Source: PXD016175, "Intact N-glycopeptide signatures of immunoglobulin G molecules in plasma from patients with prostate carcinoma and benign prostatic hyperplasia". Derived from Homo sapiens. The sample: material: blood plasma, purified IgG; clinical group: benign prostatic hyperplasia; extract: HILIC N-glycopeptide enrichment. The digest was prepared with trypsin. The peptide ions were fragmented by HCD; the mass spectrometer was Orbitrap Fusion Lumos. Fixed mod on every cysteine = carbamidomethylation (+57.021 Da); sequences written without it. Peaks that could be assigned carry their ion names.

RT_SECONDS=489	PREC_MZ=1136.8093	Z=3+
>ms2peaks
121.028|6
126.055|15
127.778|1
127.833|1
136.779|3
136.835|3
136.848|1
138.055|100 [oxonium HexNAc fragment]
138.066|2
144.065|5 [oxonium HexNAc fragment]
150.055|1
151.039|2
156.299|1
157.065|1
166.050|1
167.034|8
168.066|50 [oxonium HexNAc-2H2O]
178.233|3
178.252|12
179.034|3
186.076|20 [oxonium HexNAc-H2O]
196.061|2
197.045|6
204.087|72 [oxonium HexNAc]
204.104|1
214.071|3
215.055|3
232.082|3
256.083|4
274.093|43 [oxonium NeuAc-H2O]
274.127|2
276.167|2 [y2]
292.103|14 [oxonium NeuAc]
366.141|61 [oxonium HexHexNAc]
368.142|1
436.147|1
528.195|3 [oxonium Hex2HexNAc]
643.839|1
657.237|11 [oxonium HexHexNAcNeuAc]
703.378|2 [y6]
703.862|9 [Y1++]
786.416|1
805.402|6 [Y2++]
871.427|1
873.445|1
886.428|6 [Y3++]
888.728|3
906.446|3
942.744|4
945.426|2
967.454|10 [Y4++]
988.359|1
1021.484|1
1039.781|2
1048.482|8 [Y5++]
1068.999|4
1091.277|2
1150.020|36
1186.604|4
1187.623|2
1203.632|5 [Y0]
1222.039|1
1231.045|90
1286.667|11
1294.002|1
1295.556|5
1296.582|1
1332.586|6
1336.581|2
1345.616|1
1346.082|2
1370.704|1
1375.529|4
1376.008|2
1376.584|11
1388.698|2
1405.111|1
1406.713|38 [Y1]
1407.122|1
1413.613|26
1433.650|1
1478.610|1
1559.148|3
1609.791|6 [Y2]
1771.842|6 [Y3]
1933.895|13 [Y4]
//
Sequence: KKEDALN[Glycan:HexNAc4Hex5NeuAc2]ETR (highly likely, 90%)
Formula: C133H222N22O80
Monoisotopic mass: 3407.3980 Da
Mass error: +2.4 ppm
Cleavages seen: 2 of 9
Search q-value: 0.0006
Measured neutral mass: 3407.406 Da
Order taken from the database: K1-D4, A5-E8, T9-R10